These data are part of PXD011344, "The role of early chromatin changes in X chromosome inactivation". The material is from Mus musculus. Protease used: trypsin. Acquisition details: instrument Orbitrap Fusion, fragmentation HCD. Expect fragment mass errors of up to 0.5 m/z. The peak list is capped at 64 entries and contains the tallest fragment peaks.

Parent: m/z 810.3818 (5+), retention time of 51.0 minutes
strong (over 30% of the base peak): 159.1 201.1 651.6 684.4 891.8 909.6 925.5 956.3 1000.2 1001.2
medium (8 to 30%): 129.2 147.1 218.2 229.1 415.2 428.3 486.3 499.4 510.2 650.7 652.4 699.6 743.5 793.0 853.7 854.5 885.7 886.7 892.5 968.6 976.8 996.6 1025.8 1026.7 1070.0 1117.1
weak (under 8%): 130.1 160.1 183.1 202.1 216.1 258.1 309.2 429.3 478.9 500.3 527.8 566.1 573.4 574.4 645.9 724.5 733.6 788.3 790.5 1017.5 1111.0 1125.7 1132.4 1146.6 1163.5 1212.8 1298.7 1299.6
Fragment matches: 147.1 [y1 +K], 218.2 [y2 +A], 428.3 [y4 +PI], 499.4 [y5 +A], 743.5 [y7 +ED], 996.6 [y10 +PGV], 1163.5 [y11 +S[Phospho]], 1025.8 [y20^2+], 853.7 [y25^3+], 891.8 [y26^3+ +L], 925.5 [y27^3+ +T], 229.1 [b2 +DL], 415.2 [b3 +W], 486.3 [b4 +A], 573.4 [b5 +S], 1017.5 [b9], 1000.2 [b18^2+], 129.2 [y1-H2O], 201.1 [a2], 650.7 [y13-H3PO4^2+ or y12^2+], 651.6 [y19^3+ or y20-H3PO4^3+], 684.4 [y20^3+ or b6-NH3], 699.6 [y13^2+ or b19^3+], 976.8 [y20-H3PO4^2+ or y19^2+], 159.1 [Imm-W], 429.3 [y4 isotope], 500.3 [y5 isotope]
Likeliest peptide: DLWASKSDNEETLGRPAQPPNAGESPHS[Phospho]PGVEDAPIAK
Posterior probability: 85%
Alternative assignments: DLWASKSDNEETLGRPAQPPNAGES[Phospho]PHSPGVEDAPIAK (prob. 10%)
The fragments leave the site open.
Mods: phosphorylation on S28
Elemental formula: C170H264N49O64P
Monoisotopic mass: 4046.8647 Da
Precursor mass error: +1.9 ppm
Cleavages seen: 16 of 37
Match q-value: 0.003
From protein: LIM domain and actin-binding protein 1 (Lima1, Q9ERG0)
Taxon: Mus musculus